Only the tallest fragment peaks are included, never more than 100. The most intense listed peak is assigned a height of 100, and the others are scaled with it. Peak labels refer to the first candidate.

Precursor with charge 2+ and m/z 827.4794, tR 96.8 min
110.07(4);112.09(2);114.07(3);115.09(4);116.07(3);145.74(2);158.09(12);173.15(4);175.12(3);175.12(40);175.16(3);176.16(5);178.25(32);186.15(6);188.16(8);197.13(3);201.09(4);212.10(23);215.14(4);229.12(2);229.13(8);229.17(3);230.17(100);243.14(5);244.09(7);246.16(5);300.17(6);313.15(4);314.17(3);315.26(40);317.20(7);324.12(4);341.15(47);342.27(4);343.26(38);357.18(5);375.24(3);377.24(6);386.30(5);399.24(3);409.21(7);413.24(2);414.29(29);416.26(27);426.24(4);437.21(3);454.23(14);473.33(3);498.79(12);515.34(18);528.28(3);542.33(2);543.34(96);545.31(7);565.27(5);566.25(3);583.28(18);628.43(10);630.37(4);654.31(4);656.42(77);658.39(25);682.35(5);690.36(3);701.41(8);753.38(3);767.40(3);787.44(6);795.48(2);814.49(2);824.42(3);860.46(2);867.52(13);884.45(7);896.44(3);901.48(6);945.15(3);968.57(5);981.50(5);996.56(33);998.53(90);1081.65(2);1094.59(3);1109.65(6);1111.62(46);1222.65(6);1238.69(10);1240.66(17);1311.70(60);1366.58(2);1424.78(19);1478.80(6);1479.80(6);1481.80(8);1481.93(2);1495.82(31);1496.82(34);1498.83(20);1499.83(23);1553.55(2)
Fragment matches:
- tag ion, 230.17
- b3, 543.34
- y9, 998.53
- b4, 656.42
- y12, 1311.70
- int PNE, 341.15
- y10, 1111.62
- y1, 175.12
- a1, 315.26
- b1, 343.26
- b7, 996.56
- b2, 414.29
- y4, 416.26
- y6, 658.39
- int PN, 212.10
- int PNEIE, 583.28
- a3, 515.34
- y11, 1240.66
- int ELPN, 454.23
- b6, 867.52
- y1-NH3, 158.09
- a4, 628.43
- b9, 1238.69
- y2-NH3, 229.13
- y3, 317.20
- y5, 545.31
- y8-NH3, 884.45
- int NE, 244.09
- y8, 901.48
- b8, 1109.65
- y3-NH3, 300.17
- y11-H2O, 1222.65
- y7, 787.44
- int PNEIEV, 682.35
- y9-NH3, 981.50
- a7, 968.57
- a2, 386.30
- y2, 246.16
- int EL, 243.14
- int NEI, 357.18
- int AE, 201.09
- int EL-CO, 215.14
- y4-NH3, 399.24
- y10-NH3, 1094.59
- int AEL, 314.17
- y5-NH3, 528.28
- int EV, 229.12
- imm. R-NH3, 112.09
- a8, 1081.65
- int IEVA, 413.24
Proposed peptides:
1. [TMT6plex]-IAELPNEIEVAAR	almost certain, 99%
Molecular formula: C70[13C]4H125N18[15N]O23
Precursor mass error: +8.6 ppm
Explained intensity: 75%
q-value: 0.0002
Protein's organism: Desulfitobacterium hafniense
Order not shown by the fragments: none

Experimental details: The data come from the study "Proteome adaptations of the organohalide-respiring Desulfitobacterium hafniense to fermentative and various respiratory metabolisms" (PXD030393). Taxon: Desulfitobacterium hafniense DCB-2. Recorded for this sample: strain: DCB-2; material: cells; extract: OFF-Gel peptide fraction; fraction: 01. The peptides come from proteins digested with trypsin. For these measurements the instrument was Orbitrap Fusion Lumos and fragmentation was done by HCD.